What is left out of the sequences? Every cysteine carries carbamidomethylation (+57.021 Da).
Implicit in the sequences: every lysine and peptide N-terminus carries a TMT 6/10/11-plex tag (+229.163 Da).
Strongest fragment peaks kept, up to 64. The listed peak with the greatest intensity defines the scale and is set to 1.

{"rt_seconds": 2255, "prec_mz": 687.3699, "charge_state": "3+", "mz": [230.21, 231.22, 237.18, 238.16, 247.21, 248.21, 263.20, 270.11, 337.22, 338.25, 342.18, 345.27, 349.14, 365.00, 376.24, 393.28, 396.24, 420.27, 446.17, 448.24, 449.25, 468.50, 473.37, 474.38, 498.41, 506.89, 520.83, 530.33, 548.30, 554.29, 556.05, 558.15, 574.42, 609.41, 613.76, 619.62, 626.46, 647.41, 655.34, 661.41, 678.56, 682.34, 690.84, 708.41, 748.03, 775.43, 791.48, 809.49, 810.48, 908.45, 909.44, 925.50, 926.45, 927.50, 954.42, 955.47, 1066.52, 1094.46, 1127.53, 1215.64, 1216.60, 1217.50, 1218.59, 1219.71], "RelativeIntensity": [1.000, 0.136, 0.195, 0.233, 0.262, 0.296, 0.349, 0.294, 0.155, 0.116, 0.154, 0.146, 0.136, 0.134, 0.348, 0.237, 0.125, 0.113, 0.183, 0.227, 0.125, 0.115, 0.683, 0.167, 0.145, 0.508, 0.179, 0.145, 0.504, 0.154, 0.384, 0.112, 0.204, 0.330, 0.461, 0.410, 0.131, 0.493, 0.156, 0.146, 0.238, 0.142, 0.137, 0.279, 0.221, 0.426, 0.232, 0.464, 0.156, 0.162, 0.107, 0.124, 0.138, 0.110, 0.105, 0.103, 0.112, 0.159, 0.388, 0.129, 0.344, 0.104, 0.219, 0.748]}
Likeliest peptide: SEYVTVQESFSTPK
Reliability: very strong
Mods: only the fixed ones | Calculated monoisotopic mass: 2059.0879 Da | Precursor mass error: -0.0 ppm | Explained intensity: 23% | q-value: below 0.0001 | Species: Mus musculus | Neutral mass: 2059.088 Da
Peak identities: 376.24 [y1] | 473.37 [y2] | 237.18 [y2^2] | 574.42 [y3] | 661.41 [y4] | 626.46 [y9^2] | 609.41 [b3] | 708.41 [b4] | 809.49 [b5] | 908.45 [b6] | 791.48 [b5-H2O or y5-NH3] | 474.38 [y2 M+1] | 810.48 [b5 M+1] | 909.44 [b6 M+1]

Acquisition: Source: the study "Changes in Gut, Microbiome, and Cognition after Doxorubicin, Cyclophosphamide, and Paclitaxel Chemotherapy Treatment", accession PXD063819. Origin (species): Mus musculus. Protein digestion was performed with trypsin. Instrument for these spectra: Orbitrap Eclipse. Low-resolution MS/MS; allow 0.5 m/z on fragment masses.